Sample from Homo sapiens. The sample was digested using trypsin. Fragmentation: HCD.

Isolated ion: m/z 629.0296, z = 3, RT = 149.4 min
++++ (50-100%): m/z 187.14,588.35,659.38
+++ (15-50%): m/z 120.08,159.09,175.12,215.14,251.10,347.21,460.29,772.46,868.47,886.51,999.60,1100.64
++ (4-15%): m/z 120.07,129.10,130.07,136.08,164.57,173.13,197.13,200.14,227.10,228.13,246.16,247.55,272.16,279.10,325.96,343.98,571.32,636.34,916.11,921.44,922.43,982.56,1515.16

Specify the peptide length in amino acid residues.
Number of residues: 18.

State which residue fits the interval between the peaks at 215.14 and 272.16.
A residue mass of 57.02, that of glycine (G), matches the observed gap of 57.02.

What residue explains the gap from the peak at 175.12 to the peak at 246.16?
The gap equals 71.04 and corresponds to alanine (A), which has a residue mass of 71.04.

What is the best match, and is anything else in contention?
#1 TLGALESLTLNLAQLTAR (99%)

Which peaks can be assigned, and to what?
175.12 y1, 187.14 a2, 197.13 b2-H2O, 200.14 internal LN-CO, 215.14 b2, 228.13 internal LN, 246.16 y2, 272.16 b3, 347.21 y3, 460.29 y4, 571.32 y5-NH3, 588.35 y5, 659.38 y6, 772.46 y7, 868.47 b9-H2O, 886.51 y8, 982.56 y9-NH3, 999.60 y9, 1100.64 y10

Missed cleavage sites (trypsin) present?
It has none.

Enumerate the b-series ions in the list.
b2 and b3.

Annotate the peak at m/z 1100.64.
m/z 1100.64 is due to y10, that is, the last 10 residues (TLNLAQLTAR), charge 1+.

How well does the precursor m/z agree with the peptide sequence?
The deviation from the calculated m/z of 629.0300 is -0.6 ppm.